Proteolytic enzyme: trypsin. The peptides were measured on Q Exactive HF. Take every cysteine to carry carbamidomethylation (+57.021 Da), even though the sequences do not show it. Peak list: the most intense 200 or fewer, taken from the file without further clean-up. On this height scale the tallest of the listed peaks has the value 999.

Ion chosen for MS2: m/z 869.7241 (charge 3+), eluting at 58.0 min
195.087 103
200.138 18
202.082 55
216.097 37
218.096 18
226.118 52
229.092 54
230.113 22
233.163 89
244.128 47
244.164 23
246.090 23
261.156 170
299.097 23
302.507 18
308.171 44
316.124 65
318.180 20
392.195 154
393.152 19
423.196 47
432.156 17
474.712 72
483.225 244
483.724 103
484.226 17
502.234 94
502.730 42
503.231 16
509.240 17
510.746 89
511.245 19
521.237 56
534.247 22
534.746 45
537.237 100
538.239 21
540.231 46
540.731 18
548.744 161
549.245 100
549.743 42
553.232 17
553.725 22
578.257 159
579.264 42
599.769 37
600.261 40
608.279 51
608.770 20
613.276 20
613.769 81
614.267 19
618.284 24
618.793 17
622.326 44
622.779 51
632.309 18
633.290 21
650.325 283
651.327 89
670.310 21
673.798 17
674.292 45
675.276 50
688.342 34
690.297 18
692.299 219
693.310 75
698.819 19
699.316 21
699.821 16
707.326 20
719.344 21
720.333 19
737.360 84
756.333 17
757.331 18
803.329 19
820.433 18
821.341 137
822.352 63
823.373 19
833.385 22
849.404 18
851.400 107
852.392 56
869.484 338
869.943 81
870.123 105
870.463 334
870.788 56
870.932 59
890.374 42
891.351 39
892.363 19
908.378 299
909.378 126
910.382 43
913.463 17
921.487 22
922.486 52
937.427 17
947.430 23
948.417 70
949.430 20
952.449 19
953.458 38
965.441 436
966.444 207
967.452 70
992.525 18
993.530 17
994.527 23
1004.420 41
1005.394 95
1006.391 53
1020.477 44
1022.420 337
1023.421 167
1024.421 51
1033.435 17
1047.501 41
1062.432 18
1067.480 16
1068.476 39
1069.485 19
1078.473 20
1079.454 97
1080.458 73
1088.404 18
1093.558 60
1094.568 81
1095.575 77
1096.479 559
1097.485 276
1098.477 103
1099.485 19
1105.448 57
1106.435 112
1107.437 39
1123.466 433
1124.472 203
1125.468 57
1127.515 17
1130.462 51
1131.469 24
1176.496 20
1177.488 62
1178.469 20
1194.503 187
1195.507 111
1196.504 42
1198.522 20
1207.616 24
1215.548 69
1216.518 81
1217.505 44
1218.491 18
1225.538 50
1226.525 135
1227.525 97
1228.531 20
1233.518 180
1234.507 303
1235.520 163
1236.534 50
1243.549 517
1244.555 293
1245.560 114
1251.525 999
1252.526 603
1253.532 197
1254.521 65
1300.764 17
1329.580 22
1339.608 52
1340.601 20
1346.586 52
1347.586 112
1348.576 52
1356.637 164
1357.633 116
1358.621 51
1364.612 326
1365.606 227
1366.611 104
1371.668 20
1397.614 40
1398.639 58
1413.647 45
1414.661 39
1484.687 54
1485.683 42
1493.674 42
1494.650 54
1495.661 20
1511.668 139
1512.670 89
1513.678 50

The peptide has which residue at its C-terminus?
Lysine, written K.

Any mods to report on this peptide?
No, none.

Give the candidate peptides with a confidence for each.
GHLDNISNNMFIGATNSENGEMNK
Certainty: firm, 99%

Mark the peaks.
261.156 [y2+] | 392.195 [y3+] | 521.237 [y4+] | 578.257 [y5+] | 692.299 [y6+] | 821.341 [y7+] | 908.378 [y8+] | 1022.420 [y9+] | 1123.466 [y10+] | 1194.503 [y11+] | 1251.525 [y12+] | 1364.612 [y13+] | 1511.668 [y14+] | 756.333 [y14++] | 195.087 [b2+] | 308.171 [b3+] | 423.196 [b4+] | 537.237 [b5+] | 650.325 [b6+] | 737.360 [b7+] | 851.400 [b8+] | 965.441 [b9+] | 483.225 [b9++] | 1096.479 [b10+] | 548.744 [b10++] | 1243.549 [b11+] | 1356.637 [b12+] | 1413.647 [b13+] | 707.326 [b13++] | 1484.687 [b14+] | 244.128 [y2-NH3+] | 503.231 [y4-H2O+] | 674.292 [y6-H2O+] | 675.276 [y6-NH3+] | 803.329 [y7-H2O+] | 890.374 [y8-H2O+] | 891.351 [y8-NH3+] | 1005.394 [y9-NH3+] | 1105.448 [y10-H2O+] | 1106.435 [y10-NH3+] | 553.232 [y10-H2O++] | 553.725 [y10-NH3++] | 1176.496 [y11-H2O+] | 1177.488 [y11-NH3+] | 1233.518 [y12-H2O+] | 1234.507 [y12-NH3+] | 1346.586 [y13-H2O+] | 1347.586 [y13-NH3+] | 673.798 [y13-H2O++] | 1493.674 [y14-H2O+] | 1494.650 [y14-NH3+] | 1198.522 [y22-NH3++] | 632.309 [b6-H2O+] | 633.290 [b6-NH3+] | 719.344 [b7-H2O+] | 720.333 [b7-NH3+] | 833.385 [b8-H2O+] | 947.430 [b9-H2O+] | 948.417 [b9-NH3+] | 474.712 [b9-NH3++] | 1078.473 [b10-H2O+] | 1079.454 [b10-NH3+] | 540.231 [b10-NH3++] | 1225.538 [b11-H2O+] | 1226.525 [b11-NH3+] | 613.276 [b11-H2O++] | 613.769 [b11-NH3++] | 1339.608 [b12-NH3+] | 670.310 [b12-NH3++] | 698.819 [b13-NH3++] | 622.326 [a6+] | 1215.548 [a11+] | 202.082 [SN internal] | 216.097 [TN internal] | 218.096 [NM-CO internal] | 229.092 [NN internal] | 230.113 [GAT internal] | 246.090 [NM internal] | 316.124 [SNN internal] | 318.180 [FIG internal] | 432.156 [NGEM internal] | 483.724 [b9++ M+1] | 484.226 [b9++ M+2] | 538.239 [b5+ M+1] | 540.731 [b10-NH3++ M+1] | 549.245 [b10++ M+1] | 549.743 [b10++ M+2] | 579.264 [y5+ M+1] | 614.267 [b11-NH3++ M+1] | 651.327 [b6+ M+1] | 699.316 [b13-NH3++ M+1] | 699.821 [b13-NH3++ M+2] | 822.352 [y7+ M+1] | 909.378 [y8+ M+1] | 910.382 [y8+ M+2] | 966.444 [b9+ M+1] | 967.452 [b9+ M+2] | 1006.391 [y9-NH3+ M+1] | 1023.421 [y9+ M+1] | 1024.421 [y9+ M+2] | 1080.458 [b10-NH3+ M+1] | 1097.485 [b10+ M+1] | 1107.437 [y10-NH3+ M+1] | 1124.472 [y10+ M+1] | 1125.468 [y10+ M+2] | 1195.507 [y11+ M+1] | 1196.504 [y11+ M+2] | 1227.525 [b11-NH3+ M+1] | 1228.531 [b11-NH3+ M+2] | 1235.520 [y12-NH3+ M+1] | 1236.534 [y12-NH3+ M+2] | 1244.555 [b11+ M+1] | 1245.560 [b11+ M+2] | 1252.526 [y12+ M+1] | 1253.532 [y12+ M+2] | 1340.601 [b12-NH3+ M+1] | 1357.633 [b12+ M+1] | 1365.606 [y13+ M+1] | 1366.611 [y13+ M+2] | 1414.661 [b13+ M+1] | 1485.683 [b14+ M+1] | 1495.661 [y14-NH3+ M+1] | 1512.670 [y14+ M+1] | 1513.678 [y14+ M+2]

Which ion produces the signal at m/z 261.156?
Peak m/z 261.156 -> y2+: the last 2 residues (NK), charge 1+.

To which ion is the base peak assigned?
The peak at m/z 1251.525 belongs to y12+, i.e. the last 12 residues (GATNSENGEMNK), charge 1+.